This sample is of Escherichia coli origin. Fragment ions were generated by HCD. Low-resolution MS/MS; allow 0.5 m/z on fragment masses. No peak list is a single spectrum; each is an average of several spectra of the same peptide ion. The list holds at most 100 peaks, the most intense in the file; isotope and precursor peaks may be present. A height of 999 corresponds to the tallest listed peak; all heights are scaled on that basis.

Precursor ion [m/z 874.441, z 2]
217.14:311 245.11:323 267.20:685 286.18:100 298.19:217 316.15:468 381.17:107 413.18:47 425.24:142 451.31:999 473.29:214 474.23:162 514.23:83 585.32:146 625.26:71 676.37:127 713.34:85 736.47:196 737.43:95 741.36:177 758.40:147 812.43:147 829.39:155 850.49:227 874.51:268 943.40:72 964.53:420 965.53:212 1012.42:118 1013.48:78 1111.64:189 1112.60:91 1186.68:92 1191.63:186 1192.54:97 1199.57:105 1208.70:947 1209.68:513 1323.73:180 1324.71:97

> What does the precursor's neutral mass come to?
1746.867 Da, from (m/z − 1.00728) × 2.

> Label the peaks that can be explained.
451.31 is y(4), 736.47 is y(6), 850.49 is y(7), 964.53 is y(8), 1111.64 is y(9), 1208.70 is y(10), 1323.73 is y(11), 425.24 is b(4), 1012.42 is b(9), 1191.63 is y(10)-17, 737.43 is y(6) M+1, 965.53 is y(8) M+1, 1013.48 is b(9) M+1, 1112.60 is y(9) M+1, 1192.54 is y(10)-17 M+1, 1209.68 is y(10) M+1, 1324.71 is y(11) M+1

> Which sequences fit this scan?
Q(-17.03)LAEDPFNNWVAL(+6.02)NK
How sure: 99%

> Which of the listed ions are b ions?
b4 and b9.

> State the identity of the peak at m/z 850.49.
You are looking at y(7) at m/z 850.49, which corresponds to the last 7 residues (NWVALNK), charge 1+.

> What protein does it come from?
Small ribosomal subunit protein bS1 (rpsA, P0AG67), residues 435 to 449.

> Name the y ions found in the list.
y4, y6, y7, y8, y9, y10 and y11.